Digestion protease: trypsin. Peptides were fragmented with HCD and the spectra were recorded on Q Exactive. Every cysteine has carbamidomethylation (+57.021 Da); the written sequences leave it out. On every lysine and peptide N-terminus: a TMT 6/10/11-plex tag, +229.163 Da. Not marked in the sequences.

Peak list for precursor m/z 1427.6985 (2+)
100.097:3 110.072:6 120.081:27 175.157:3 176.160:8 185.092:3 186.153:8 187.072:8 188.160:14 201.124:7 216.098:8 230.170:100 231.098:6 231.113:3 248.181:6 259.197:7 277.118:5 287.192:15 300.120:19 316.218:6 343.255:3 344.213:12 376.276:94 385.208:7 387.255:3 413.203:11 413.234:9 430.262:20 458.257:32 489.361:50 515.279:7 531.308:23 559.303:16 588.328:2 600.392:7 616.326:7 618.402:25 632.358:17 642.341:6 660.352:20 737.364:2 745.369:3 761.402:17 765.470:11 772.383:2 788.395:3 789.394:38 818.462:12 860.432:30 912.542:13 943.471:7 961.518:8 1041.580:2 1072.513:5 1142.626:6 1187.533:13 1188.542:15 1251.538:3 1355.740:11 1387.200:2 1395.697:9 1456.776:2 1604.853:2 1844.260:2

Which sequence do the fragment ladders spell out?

The precursor ion at m/z 1427.6985 carries charge 2+, so its neutral mass is 2853.382 Da.

y-ion ladder, read starting at the C-terminus, from H2O plus a proton (19.018):
y1 376.276: +357.258 = K(+229.16)
y2 489.361: +113.085 = L/I
y3 618.402: +129.041 = E
y4 765.470: +147.068 = F
y5 912.542: +147.072 = F
y6 1041.580: +129.038 = E
y7 1142.626: +101.046 = T
y(n) 1355.740: +213.114 = perhaps G + R, or N + V (order unknown)
y(n) 1456.776: +101.036 = T
What remains between the final y ion and the whole peptide (MH+)? 1397.61 = a gap, not read here

The b ladder begins at 1.007 (a proton) and is read from the N-terminus:
b1 287.192: +286.185 = G with the terminal +229.16
b2 344.213: +57.021 = G
b3 458.257: +114.044 = N
b4 559.303: +101.046 = T
b5 660.352: +101.049 = T
b6 789.394: +129.042 = E
b7 860.432: +71.038 = A
b(n) 1251.538: +391.106 = a gap, not read here

Joining the ladders at b 1251.538 and y 1456.776: 147.08 = F

Reading, N- to C-terminus: GGNTTEA[391.106]FT[213.114]TEFFELK (unresolved stretches are given as masses). L stands for leucine or isoleucine, which have the same mass.

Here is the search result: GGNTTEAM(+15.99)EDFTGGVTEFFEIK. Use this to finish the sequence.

391.106 Da is M(+15.99)ED, whose residues add up to 391.105.
213.114 Da is GGV, whose residues add up to 213.111.
Whole peptide: calculated 2853.378 Da, measured 2853.382.

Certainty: high
Assignments:
mz,ion
120.08,imm. F
201.12,internal-VT
216.10,internal-NT
230.17,cleaved tag
231.10,internal-TE
259.20,a1
277.12,internal-EF
287.19,b1
316.22,a2
344.21,b2
376.28,y1
430.26,a3
458.26,b3
489.36,y2
531.31,a4
559.30,b4
600.39,y3-H2O
618.40,y3
632.36,a5
642.34,b5-H2O
660.35,b5
761.40,a6
765.47,y4
789.39,b6
860.43,b7
912.54,y5
943.47,b8-CH4SO
1041.58,y6
1072.51,b9-CH4SO
1142.63,y7
1187.53,b10-CH4SO
1188.54,b10-CH4SO iso1
1251.54,b10
1355.74,y10
1395.70,parent-CH4SO^2+
1456.78,y11